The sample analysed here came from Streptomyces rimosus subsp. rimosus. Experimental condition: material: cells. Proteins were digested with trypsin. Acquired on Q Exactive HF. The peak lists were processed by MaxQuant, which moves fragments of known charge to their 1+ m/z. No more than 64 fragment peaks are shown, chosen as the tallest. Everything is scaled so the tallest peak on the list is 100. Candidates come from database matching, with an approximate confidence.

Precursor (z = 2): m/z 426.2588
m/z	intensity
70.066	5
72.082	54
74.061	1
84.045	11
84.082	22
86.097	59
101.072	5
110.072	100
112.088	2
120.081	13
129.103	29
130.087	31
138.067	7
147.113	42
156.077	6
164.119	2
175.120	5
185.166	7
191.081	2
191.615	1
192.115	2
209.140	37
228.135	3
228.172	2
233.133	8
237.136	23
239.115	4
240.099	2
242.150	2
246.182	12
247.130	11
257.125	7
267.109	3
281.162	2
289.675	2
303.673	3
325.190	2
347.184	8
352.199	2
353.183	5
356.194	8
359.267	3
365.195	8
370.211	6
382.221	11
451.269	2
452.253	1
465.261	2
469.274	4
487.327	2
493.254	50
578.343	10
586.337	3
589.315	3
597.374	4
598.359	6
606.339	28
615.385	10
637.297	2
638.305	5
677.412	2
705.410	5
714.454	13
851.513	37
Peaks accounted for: 147.11 = y(1) +K, 246.18 = y(2) +V, 359.27 = y(3) +L, 487.33 = y(4) +Q, 615.39 = y(5) +Q, 714.45 = y(6) +V, 237.14 = b(2) +HV, 365.20 = b(3) +Q, 493.25 = b(4) +Q, 247.13 = b(4)²⁺, 606.34 = b(5) +L, 303.67 = b(5)²⁺, 705.41 = b(6) +V, 129.10 = y(1)-H2O, 130.09 = y(1)-NH3, 228.17 = y(2)-H2O, 598.36 = y(5)-NH3, 347.18 = b(3)-H2O, 589.32 = b(5)-NH3, 209.14 = a(2), 465.26 = a(4), 578.34 = a(5), 677.41 = a(6), 851.51 = precursor, 228.14 = VQ internal, 242.15 = QL internal, 257.13 = QQ internal, 356.19 = VQQ internal, 370.21 = QQL internal, 72.08 = imm V, 84.05 = imm Q-NH3, 84.08 = imm K-NH3, 86.10 = imm L/I, 101.07 = imm Q, 110.07 = imm H
Suggested sequence: HVQQLVK
Match confidence: very strong
Mods: none
Molecular formula: C38H66N12O10
Backbone bonds with an ion: 6 of 6
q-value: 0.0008
Source protein: Isocitrate dehydrogenase [NADP] (icd2, A0ABY3ZAJ5)
Residues: 587-593
Neutral mass: 850.503 Da